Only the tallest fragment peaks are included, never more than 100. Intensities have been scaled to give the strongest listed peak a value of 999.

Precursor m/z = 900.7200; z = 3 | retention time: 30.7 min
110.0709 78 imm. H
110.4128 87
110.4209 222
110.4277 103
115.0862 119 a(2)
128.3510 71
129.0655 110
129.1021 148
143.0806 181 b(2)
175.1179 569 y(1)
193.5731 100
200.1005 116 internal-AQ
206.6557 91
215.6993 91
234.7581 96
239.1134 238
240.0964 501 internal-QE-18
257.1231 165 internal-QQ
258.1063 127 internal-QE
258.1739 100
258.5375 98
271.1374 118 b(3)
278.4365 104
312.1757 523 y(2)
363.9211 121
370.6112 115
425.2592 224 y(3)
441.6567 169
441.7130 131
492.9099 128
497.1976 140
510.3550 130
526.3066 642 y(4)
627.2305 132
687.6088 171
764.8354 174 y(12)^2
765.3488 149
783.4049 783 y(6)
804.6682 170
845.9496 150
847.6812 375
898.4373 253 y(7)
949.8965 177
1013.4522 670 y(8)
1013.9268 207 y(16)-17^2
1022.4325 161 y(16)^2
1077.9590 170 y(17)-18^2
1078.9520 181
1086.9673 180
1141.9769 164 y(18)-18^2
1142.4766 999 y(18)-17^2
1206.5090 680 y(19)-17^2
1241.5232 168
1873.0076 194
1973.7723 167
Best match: AAQQQEEQEEKEEEDDEQTLHR via the M+1 peak
Reliability: 60%
Not ruled out: AAQQQ(deam)EEQEEKEEEDDEQTLHR (15%); AAQQ(deam)QEEQEEKEEEDDEQTLHR (10%)
Protein match: Immunoglobulin-binding protein 1 (IGBP1, P78318)
Location: 296-317
Precursor neutral mass: 2699.138 Da (M+1 peak)

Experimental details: Species of origin: Homo sapiens. Digestion was done with trypsin. For these spectra the fragmentation method was HCD.